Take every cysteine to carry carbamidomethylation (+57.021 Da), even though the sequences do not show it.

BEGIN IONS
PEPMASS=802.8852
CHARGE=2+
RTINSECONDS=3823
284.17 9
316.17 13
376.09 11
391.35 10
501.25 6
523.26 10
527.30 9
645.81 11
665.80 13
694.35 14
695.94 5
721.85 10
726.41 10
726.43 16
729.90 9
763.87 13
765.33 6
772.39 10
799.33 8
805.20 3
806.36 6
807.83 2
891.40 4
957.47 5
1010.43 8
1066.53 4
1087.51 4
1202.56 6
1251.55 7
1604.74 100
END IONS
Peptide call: AMLANM[+15.9949]ACSLIEHK, 0.85
Modifications: oxidation on M6; Chemical formula: C66H113N19O21S3; Calculated monoisotopic mass: 1603.7521 Da; Backbone bonds with an ion: 5 of 13; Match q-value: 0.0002; Protein's organism: Flavobacterium johnsoniae; Stretches of unproven order: A1-L3, A4-N5, A7-C8, S9-E12, H13-K14
Peaks accounted for:
284.17  y2
316.17  b3
501.25  b5
726.41  y6
957.47  y8
1604.74  prec

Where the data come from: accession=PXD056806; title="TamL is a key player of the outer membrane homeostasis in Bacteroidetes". Taxon: Flavobacterium johnsoniae. The sample: medium: CYE medium. The peptides result from digestion with trypsin. MS instrument: timsTOF Pro.